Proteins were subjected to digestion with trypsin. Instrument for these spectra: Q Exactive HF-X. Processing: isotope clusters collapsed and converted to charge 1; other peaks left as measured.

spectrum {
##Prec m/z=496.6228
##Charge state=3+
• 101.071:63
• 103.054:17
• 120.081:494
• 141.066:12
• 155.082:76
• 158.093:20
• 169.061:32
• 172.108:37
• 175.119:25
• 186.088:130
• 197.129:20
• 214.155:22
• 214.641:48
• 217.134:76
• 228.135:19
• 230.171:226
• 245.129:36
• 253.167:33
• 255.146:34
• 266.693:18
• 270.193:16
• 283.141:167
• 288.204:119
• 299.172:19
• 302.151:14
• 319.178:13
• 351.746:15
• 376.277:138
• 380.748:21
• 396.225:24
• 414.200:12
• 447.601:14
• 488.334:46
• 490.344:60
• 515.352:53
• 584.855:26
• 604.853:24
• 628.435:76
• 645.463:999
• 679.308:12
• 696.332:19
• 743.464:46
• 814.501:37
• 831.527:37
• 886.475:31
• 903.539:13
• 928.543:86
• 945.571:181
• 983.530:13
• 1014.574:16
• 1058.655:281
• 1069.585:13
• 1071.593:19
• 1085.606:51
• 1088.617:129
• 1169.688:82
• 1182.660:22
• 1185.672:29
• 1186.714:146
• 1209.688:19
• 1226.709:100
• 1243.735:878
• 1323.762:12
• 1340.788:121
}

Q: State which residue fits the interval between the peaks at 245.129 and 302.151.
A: That is a gap of 57.022, so it matches glycine (G) (residue mass 57.021).

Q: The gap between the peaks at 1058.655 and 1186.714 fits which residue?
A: The gap equals 128.059 and corresponds to glutamine (Q), which has a residue mass of 128.059.

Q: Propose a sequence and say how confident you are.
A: FPGQLNADLRK(+229.16) (almost certain)

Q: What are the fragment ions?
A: {"645.46": "y3", "1243.74": "y9", "120.08": "imm(F)", "1058.66": "y7", "230.17": "cleaved tag", "945.57": "y6", "283.14": "internal-PGQ", "1186.71": "y8", "376.28": "y1", "186.09": "internal-GQ", "1340.79": "y10", "1226.71": "y9-NH3", "928.54": "y6-NH3", "1169.69": "y8-NH3", "155.08": "internal-PG", "217.13": "a2", "628.44": "y3-NH3", "101.07": "imm(Q)", "515.35": "y2-NH3", "743.46": "y4-NH3", "814.50": "y5-NH3", "831.53": "y5", "245.13": "b2", "584.86": "y8-H2O++", "396.23": "internal-PGQL", "380.75": "y4++", "158.09": "internal-GQ-CO", "228.14": "internal-LN", "299.17": "internal-GQL", "266.69": "y2++", "270.19": "internal-LR", "447.60": "y10+++", "302.15": "b3", "1323.76": "y10-NH3", "414.20": "internal-LNAD"}